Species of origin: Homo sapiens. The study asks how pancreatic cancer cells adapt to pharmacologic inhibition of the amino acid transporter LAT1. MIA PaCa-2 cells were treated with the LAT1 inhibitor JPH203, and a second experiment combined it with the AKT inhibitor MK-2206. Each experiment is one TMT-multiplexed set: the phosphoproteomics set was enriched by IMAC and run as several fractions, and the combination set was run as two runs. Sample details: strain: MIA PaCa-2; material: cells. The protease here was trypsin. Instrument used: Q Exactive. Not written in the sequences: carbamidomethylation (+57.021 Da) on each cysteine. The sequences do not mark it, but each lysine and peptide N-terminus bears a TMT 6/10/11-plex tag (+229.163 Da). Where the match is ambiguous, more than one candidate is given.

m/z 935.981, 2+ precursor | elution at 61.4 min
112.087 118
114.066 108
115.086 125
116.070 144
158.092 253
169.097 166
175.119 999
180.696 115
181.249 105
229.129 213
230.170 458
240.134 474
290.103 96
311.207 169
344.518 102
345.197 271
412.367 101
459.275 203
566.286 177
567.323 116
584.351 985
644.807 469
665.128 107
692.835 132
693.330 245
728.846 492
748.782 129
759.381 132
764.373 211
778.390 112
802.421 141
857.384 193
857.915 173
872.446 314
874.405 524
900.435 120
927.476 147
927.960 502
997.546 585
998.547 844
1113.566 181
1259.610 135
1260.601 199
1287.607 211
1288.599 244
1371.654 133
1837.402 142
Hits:
1. DREEDGGGLEPAAVAR	highly likely, 90%
Molecular formula: C74[13C]4H128N23[15N]O29 | Monoisotopic mass: 1869.9384 Da | Intensity explained: 50% | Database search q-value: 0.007 | Protein: Ribosomal RNA processing protein 36 homolog (RRP36, Q96EU6) | Protein positions: 24-39 | Species: Homo sapiens
Interpreted peaks:
m/z 112.087: immonium R-NH3
m/z 158.092: y1-NH3
m/z 175.119: y1
m/z 229.129: y2-NH3
m/z 230.170: intact tag
m/z 240.134: internal-PAA
m/z 345.197: b1
m/z 567.323: y6-NH3
m/z 584.351: y6
m/z 692.835: b11²⁺
m/z 759.381: b4
m/z 857.384: b5-NH3
m/z 874.405: b5
m/z 927.476: prec-NH3²⁺
m/z 997.546: y11
m/z 1259.610: a10
m/z 1287.607: b10
m/z 1288.599: b10 isotope